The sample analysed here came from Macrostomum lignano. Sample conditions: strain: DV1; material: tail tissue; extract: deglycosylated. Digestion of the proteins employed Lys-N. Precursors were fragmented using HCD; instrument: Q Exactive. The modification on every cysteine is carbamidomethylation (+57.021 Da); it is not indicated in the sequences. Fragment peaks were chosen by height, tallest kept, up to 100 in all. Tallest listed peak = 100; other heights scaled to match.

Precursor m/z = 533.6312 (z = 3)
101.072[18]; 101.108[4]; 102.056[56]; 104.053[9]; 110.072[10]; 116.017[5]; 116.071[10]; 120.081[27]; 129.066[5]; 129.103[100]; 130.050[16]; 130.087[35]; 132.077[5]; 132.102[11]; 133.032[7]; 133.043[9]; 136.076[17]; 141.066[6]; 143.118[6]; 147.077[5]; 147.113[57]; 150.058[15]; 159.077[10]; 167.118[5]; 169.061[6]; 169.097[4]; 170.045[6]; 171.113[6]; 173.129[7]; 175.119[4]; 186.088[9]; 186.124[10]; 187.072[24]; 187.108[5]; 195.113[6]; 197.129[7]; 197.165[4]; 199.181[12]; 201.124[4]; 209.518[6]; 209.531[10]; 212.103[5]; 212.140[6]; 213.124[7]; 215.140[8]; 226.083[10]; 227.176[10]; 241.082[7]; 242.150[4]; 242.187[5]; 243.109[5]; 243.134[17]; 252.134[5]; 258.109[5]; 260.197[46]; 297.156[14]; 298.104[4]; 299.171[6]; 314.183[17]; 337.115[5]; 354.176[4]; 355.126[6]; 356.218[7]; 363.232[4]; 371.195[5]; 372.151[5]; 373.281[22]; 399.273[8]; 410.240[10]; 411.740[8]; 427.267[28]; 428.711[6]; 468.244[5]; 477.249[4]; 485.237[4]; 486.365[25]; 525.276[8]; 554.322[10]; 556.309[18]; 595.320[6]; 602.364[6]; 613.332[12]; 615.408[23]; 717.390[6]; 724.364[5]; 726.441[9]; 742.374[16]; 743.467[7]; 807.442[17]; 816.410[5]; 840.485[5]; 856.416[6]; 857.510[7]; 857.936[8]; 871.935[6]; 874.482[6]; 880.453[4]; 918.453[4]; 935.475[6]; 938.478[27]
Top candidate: KGQLEGENQELIIK
Est. probability: 0.99
Monoisotopic mass: 1597.8675 Da | Intensity explained: 53% | Bonds covered: 12 of 13 | Order not fixed by the main ion series: K1-G2
What each peak is: 147.113: y1 | 260.197: y2 | 373.281: y3 | 486.365: y4 | 615.408: y5 | 743.467: y6 | 857.510: y7 | 186.124: b2 | 314.183: b3 | 427.267: b4 | 556.309: b5 | 613.332: b6 | 742.374: b7 | 856.416: b8 | 428.711: b8++ | 129.103: y1-H2O | 130.087: y1-NH3 | 242.187: y2-H2O | 726.441: y6-NH3 | 363.232: y6-H2O++ | 840.485: y7-NH3 | 169.097: b2-NH3 | 297.156: b3-NH3 | 410.240: b4-NH3 | 595.320: b6-H2O | 724.364: b7-H2O | 101.108: a1 | 399.273: a4 | 299.171: internal GQL | 356.218: internal ELI | 371.195: internal QLE | 372.151: internal ENQ | 485.237: internal NQEL | 101.072: imm(Q) | 102.056: imm(E)